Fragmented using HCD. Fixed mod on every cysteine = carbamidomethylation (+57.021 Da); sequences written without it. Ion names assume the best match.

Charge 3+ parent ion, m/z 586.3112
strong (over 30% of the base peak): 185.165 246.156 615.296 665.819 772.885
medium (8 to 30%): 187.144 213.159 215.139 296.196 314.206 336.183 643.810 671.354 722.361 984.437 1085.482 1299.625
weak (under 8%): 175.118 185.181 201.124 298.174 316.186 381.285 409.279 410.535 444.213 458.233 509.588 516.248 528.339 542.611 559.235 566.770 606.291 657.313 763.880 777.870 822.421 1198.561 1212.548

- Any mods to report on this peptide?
  No, none to report.

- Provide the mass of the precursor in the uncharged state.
  The value is 1755.912 Da, the product of (m/z − 1.00728) and 3.

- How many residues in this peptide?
  Number of residues: 17.

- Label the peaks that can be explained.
  175.118 -> y1 | 246.156 -> y2 | 458.233 -> y4 | 671.354 -> y6 | 336.183 -> y6++ | 516.248 -> y10++ | 566.770 -> y11++ | 615.296 -> y12++ | 665.819 -> y13++ | 722.361 -> y14++ | 772.885 -> y15++ | 822.421 -> y16++ | 213.159 -> b2 | 314.206 -> b3 | 528.339 -> b5 | 1212.548 -> y12-NH3 | 606.291 -> y12-H2O++ | 763.880 -> y15-H2O++ | 296.196 -> b3-H2O | 409.279 -> b4-H2O | 185.165 -> a2 | 187.144 -> internal-TI-CO | 201.124 -> internal-VT | 215.139 -> internal-TI | 298.174 -> internal-TIT-H2O | 316.186 -> internal-TIT | 559.235 -> internal-PTTGSD

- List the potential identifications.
  1. LVTITPTTGSDGRPDAR (confidence 99%)

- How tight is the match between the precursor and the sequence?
  The deviation from the calculated m/z of 586.3111 is +0.1 ppm.

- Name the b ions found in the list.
  b2, b3 and b5.

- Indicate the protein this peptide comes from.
  Dipeptidyl peptidase 3 (DPP3, Q9NY33), residues 586 to 602.

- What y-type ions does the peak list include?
  y1, y2, y4, y6, y10, y11, y12, y13, y14, y15 and y16.